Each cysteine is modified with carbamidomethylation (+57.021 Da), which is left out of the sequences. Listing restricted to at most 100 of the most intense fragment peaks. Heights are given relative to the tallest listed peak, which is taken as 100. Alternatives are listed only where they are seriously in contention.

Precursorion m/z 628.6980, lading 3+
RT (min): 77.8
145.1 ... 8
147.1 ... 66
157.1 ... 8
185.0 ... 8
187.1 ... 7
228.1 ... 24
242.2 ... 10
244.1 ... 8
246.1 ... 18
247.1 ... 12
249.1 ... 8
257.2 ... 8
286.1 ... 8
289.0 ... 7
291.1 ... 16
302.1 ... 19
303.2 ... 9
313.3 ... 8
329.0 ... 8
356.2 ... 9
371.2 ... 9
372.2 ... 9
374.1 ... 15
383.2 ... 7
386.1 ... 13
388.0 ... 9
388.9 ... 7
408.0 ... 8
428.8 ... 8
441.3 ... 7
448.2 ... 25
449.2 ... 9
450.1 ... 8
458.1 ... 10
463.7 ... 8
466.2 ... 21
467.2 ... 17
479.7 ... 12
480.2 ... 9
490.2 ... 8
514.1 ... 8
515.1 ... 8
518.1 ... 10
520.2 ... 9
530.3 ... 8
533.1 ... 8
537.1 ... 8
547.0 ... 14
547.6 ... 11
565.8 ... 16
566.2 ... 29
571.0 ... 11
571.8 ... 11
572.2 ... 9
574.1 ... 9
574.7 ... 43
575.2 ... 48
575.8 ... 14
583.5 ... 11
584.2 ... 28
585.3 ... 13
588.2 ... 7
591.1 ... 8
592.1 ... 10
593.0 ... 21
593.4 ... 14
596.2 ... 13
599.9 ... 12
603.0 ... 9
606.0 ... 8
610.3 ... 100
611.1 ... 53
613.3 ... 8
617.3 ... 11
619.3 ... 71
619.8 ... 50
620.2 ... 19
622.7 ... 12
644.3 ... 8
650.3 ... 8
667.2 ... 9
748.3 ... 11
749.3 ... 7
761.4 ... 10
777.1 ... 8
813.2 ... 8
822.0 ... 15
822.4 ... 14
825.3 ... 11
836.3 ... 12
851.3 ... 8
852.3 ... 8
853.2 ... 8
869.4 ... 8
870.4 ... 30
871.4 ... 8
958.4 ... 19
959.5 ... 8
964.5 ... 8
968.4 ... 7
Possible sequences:
- LKEIINNTPLGSSELKK, probability 0.95
Mods: none | Formula: C83H146N22O27 | Mass error: -0.3 ppm | Explained intensity: 13% | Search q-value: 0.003 | Source protein: IQ calmodulin-binding motif-containing protein 1 (Iqcb1, Q8BP00) | Residues: 32-48 | Precursor neutral mass: 1883.072 Da | Order taken from the database: L1-K2, P9-L10, G11-K16
Explained peaks: y1 at 147.1; y7 at 748.3; y9 at 958.4; y9++ at 479.7; y10++ at 530.3; y12++ at 644.3; y15++ at 822.0; b2 at 242.2; b3 at 371.2; b7 at 825.3; b8++ at 463.7; y2-H2O at 257.2; y9 13C at 959.5

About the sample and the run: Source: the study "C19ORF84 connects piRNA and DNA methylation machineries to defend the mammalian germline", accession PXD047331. Derived from Mus musculus. Enzymatic digestion was performed using trypsin. Data were collected with HCD fragmentation on Orbitrap Fusion Lumos. Expect fragment mass errors of up to 0.5 m/z.